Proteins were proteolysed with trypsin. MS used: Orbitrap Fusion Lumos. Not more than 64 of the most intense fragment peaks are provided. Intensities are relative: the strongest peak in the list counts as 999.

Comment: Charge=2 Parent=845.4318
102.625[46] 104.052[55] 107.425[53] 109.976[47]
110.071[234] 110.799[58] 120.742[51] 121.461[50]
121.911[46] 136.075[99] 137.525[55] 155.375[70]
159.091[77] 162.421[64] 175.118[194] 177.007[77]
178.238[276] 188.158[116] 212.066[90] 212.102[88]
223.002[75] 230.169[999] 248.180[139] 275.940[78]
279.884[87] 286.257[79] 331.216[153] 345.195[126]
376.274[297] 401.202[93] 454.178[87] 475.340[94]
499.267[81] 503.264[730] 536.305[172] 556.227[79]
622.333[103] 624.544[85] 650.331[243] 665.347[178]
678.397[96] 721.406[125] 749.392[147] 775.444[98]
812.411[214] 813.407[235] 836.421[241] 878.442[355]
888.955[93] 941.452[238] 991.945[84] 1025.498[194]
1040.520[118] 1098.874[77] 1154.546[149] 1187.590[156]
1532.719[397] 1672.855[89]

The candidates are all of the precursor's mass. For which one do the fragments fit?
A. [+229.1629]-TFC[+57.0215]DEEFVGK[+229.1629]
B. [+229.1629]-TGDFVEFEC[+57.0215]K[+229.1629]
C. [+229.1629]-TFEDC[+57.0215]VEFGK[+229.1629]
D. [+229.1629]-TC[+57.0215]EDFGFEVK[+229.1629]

B ([+229.1629]-TGDFVEFEC[+57.0215]K[+229.1629]). The b and y ion matches total 2 for A, 14 for B, 2 for C and 3 for D.

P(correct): 99%
Assigned peaks:
376.27: y1
536.31: y2
665.35: y3
812.41: y4
941.45: y5
1040.52: y6
1187.59: y7
331.22: b1
503.26: b3
650.33: b4
749.39: b5
878.44: b6
1025.50: b7
1154.55: b8
622.33: a4
721.41: a5
836.42: parent-H2O++
230.17: intact tag